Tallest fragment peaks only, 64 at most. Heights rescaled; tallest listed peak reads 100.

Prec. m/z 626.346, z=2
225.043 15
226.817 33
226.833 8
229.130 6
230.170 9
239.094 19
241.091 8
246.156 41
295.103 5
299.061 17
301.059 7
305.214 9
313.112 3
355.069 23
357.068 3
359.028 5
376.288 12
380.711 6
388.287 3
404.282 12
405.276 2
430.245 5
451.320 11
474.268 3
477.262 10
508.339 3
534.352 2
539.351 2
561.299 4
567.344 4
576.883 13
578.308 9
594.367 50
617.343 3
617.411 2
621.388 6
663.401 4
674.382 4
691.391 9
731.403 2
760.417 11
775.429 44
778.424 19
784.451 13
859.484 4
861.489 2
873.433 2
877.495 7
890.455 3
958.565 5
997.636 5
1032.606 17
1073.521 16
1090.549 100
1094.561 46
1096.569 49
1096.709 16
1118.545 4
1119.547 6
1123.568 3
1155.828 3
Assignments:
y2 +AR	246.156
y4 +VE	474.268
y5 +S	561.299
y6 +L	674.382
y7 +T	775.429
y8 +D	890.455
b2 +[+304.2071]-GD	477.262
b3 +T	578.308
b4 +L	691.391
b5 +S	778.424
b6 +V	877.495
y2-NH3	229.130
y8-NH3	873.433
b5-H2O	760.417
b6-H2O	859.484
a4	663.401
parent-H2O^2	617.343
cleaved tag	305.214
Ranked matches: {"[+304.2071]-GDTLSVEAR": "99%"}
Calculated mass: 1250.6791 Da
Matched intensity: 25%
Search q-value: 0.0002
From protein: Uncharacterized protein (Bd1593, Q6MMN3)
Species: Bdellovibrio bacteriovorus

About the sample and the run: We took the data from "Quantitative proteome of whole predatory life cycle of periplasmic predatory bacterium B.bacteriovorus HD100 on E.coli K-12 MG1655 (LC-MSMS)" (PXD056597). The sample material stems from Bdellovibrio bacteriovorus HD100. Recorded for this sample: strain: HD100 and K-12 MG1655; material: cell pellet; genotype: wild type; medium: Ca/HEPES buffer. Protease used: trypsin. Note that the instrument was Orbitrap Fusion Lumos.